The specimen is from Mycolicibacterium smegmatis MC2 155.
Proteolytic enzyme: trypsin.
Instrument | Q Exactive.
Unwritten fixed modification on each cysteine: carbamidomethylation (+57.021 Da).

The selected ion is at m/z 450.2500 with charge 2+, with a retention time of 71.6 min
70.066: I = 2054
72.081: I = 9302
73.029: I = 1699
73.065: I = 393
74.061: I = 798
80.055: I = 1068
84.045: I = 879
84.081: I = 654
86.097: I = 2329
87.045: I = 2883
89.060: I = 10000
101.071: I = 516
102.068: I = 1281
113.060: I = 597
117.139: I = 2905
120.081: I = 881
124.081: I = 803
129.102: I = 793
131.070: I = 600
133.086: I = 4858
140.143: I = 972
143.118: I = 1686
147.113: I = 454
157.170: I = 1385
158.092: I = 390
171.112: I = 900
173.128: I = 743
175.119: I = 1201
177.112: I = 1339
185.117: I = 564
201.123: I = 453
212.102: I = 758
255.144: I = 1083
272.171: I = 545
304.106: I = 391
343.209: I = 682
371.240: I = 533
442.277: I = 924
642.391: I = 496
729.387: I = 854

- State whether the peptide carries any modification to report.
  No modification to report.

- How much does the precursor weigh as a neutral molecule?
  Computed: 898.485 Da. Method: (m/z − 1.00728) × 2.

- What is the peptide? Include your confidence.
    QETVVAPR	99%

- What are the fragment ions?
  175.119 y1
272.171 y2
343.209 y3
442.277 y4
642.391 y6
158.092 y1-NH3
255.144 y2-NH3
101.071 a1
70.066 imm. P
72.081 imm. V
74.061 imm. T
84.045 imm. E-H2O